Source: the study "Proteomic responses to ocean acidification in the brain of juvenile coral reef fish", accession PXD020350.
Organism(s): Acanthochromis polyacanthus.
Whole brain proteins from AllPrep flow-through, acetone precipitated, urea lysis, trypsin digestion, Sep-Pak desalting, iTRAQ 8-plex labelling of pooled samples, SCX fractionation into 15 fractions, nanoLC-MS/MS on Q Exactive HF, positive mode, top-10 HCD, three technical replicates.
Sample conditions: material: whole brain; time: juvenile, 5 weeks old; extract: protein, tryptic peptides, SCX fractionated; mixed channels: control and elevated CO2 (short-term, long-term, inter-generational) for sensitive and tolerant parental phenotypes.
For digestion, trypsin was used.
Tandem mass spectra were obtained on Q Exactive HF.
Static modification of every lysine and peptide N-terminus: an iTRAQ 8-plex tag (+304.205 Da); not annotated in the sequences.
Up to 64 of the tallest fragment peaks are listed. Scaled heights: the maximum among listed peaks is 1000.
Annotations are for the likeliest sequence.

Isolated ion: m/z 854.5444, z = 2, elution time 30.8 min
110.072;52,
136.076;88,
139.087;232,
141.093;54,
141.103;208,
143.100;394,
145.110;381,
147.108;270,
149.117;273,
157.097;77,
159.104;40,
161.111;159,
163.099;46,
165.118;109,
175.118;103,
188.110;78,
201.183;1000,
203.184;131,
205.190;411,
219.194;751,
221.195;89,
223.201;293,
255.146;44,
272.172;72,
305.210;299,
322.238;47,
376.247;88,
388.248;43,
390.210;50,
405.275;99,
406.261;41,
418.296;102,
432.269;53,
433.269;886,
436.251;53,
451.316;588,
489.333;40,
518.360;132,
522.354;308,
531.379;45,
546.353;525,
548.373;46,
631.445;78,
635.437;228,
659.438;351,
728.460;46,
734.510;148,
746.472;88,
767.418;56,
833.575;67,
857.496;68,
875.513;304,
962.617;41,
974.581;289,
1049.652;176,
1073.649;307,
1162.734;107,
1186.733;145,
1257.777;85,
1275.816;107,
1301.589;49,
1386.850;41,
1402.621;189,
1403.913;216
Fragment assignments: intact tag at 305.210 | a1 at 405.275 | b1 at 433.269 | y1 at 451.316 | a2 at 518.360 | y2 at 522.354 | b2 at 546.353 | a3 at 631.445 | y3 at 635.437 | b3 at 659.438 | b4-H2O at 728.460 | y4 at 734.510 | b4 at 746.472 | y5 at 833.575 | b5-H2O at 857.496 | b5 at 875.513 | y6 at 962.617 | b6 at 974.581 | y7 at 1049.652 | b7 at 1073.649 | y8 at 1162.734 | b8 at 1186.733 | b9 at 1257.777 | y9 at 1275.816
Proposed sequence: QLISEVVLAK
Estimated probability: 0.99
Elemental formula: C64[13C]14H138N18[15N]2O21; Intensity explained: 46%; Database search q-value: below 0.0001; Source protein: Synapsin-1 (A0A3Q1EXW1); Protein's organism: Acanthochromis polyacanthus